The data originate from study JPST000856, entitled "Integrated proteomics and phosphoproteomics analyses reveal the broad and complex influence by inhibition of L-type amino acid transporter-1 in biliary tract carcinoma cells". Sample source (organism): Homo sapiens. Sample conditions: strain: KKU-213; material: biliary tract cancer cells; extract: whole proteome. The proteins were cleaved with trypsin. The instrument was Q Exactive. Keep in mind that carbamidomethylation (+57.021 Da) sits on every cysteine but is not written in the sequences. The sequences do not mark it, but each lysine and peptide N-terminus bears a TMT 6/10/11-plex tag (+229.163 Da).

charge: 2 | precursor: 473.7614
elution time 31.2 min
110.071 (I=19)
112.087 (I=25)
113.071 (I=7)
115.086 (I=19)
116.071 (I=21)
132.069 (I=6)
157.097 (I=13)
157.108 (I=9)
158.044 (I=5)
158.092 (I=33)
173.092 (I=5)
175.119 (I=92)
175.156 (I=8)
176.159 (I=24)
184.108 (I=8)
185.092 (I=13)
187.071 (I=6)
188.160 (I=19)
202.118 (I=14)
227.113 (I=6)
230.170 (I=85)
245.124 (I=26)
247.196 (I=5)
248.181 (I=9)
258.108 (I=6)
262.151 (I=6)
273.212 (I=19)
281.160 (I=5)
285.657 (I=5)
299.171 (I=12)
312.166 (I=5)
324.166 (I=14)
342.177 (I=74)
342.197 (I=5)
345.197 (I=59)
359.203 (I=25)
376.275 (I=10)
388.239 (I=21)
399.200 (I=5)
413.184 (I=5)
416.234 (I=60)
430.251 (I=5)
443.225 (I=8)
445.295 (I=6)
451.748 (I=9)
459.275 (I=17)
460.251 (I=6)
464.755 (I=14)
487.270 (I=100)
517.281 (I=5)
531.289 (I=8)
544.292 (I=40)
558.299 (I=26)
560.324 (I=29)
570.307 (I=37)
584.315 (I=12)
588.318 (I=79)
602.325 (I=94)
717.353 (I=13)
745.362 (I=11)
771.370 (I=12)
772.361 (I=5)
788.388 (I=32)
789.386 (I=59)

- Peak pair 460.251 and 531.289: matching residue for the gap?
  Difference 71.038, in line with alanine (A) (residue mass 71.037).

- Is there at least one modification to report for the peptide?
  The answer is no.

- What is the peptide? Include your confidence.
    DAATPSR (0.99)

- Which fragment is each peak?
  - b3, 487.270
- y6, 602.325
- y1, 175.119
- cleaved tag, 230.170
- b4, 588.318
- y3-17, 342.177
- b2, 416.234
- b1, 345.197
- b4-18, 570.307
- y1-17, 158.092
- a4, 560.324
- y2-17, 245.124
- y3, 359.203
- imm R-17, 112.087
- a2, 388.239
- a3, 459.275
- p-18^2, 464.755
- int(PS-28), 157.097
- int(PS), 185.092
- y6-18, 584.315
- y1-18, 157.108
- y5, 531.289
- y4-17, 443.225
- y4, 460.251
- y2, 262.151
- int(AT), 173.092